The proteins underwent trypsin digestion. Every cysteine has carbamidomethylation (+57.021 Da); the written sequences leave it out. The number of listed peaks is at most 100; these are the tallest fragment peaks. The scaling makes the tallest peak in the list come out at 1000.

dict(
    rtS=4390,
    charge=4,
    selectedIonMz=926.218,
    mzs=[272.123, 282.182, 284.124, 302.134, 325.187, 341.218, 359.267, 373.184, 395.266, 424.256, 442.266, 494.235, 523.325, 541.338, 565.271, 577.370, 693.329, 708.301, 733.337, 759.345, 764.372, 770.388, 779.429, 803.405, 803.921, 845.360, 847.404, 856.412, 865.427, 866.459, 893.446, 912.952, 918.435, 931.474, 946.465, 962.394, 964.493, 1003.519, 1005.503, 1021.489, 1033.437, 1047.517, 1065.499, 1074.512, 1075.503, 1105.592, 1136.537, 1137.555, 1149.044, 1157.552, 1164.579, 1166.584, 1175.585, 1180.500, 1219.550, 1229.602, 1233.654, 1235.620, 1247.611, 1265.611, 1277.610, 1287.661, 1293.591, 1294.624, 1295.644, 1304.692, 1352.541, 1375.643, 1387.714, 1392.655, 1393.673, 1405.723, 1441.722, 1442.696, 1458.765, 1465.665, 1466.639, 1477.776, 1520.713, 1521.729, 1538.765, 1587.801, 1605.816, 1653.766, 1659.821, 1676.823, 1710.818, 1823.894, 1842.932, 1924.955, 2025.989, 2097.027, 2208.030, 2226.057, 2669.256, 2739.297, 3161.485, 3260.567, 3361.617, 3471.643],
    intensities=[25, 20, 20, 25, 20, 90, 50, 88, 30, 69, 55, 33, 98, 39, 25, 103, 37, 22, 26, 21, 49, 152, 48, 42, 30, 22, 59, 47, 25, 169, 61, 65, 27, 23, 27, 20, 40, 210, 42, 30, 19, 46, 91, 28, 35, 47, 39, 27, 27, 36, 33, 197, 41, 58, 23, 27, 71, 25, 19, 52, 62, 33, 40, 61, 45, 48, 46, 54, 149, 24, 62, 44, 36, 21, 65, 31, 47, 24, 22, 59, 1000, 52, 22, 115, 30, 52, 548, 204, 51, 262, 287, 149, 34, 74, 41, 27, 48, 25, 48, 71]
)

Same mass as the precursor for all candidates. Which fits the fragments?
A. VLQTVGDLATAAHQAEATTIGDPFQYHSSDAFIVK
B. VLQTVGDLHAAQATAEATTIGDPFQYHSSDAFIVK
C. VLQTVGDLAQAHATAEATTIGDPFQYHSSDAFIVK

Answer: B (VLQTVGDLHAAQATAEATTIGDPFQYHSSDAFIVK).

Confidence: 0.99
Fragment ions:
int(VGD): 272.123
int(TAE-H2O): 284.124
int(TAE): 302.134
b3: 341.218
y3: 359.267
int(PFQ): 373.184
b4-H2O: 424.256
b4: 442.266
b5-H2O: 523.325
b5: 541.338
y5: 577.370
y7: 779.429
b16 2+: 803.405
y15-NH3 2+: 847.404
y8: 866.459
b19-NH3 2+: 931.474
y9: 1003.519
b11: 1105.592
y21 2+: 1149.044
y10: 1166.584
b12: 1233.654
y11-NH3: 1277.610
b13-NH3: 1287.661
y11: 1294.624
b13: 1304.692
b14-H2O: 1387.714
b14: 1405.723
y12: 1441.722
b15-H2O: 1458.765
y13-NH3: 1521.729
y13: 1538.765
b16-H2O: 1587.801
b16: 1605.816
y14: 1653.766
b17-NH3: 1659.821
y15: 1710.818
y16: 1823.894
y17: 1924.955
y18: 2025.989
y19: 2097.027
y20-H2O: 2208.030
y20: 2226.057
y26: 2739.297
y30: 3161.485
y31: 3260.567
y32: 3361.617
y33-H2O: 3471.643